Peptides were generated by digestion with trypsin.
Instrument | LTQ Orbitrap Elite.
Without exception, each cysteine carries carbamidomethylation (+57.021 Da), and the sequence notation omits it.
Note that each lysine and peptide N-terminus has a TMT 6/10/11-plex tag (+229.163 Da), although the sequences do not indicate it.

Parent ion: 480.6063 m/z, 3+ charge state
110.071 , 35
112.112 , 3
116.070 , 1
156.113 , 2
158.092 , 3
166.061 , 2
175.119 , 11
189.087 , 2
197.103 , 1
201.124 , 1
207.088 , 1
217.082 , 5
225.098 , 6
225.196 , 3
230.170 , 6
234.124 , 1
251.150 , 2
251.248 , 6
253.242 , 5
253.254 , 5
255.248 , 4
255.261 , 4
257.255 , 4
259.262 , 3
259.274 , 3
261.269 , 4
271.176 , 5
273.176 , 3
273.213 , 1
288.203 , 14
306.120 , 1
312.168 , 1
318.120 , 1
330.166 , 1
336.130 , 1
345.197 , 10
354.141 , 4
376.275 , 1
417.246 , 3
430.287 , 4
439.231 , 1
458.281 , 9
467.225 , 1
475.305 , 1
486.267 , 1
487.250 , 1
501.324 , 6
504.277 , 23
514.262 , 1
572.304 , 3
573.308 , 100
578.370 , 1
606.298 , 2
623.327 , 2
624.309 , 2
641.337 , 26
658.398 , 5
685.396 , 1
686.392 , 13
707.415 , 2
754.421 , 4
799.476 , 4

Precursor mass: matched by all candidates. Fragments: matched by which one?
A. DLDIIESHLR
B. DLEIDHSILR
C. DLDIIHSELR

Answer: C
Matches (b and y ions) = 9 for A, 4 for B and 11 for C.

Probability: 99%
Annotated peaks:
110.071  Imm-H
158.092  y1-NH3
175.119  y1
189.087  int SE-CO
197.103  int HS-CO
207.088  int HS-H2O
217.082  int SE
225.098  int HS
230.170  whole tag
251.150  int IH
271.176  y2-NH3
288.203  y2
312.168  y5-H2O++
330.166  int SEL
336.130  int HSE-H2O
345.197  b1
354.141  int HSE
417.246  y3
430.287  a2
458.281  b2
467.225  int IHSE
486.267  y4-H2O
487.250  y4-NH3
504.277  y4
573.308  b3
623.327  y5-H2O
624.309  y5-NH3
641.337  y5
658.398  a4
686.392  b4
754.421  y6
799.476  b5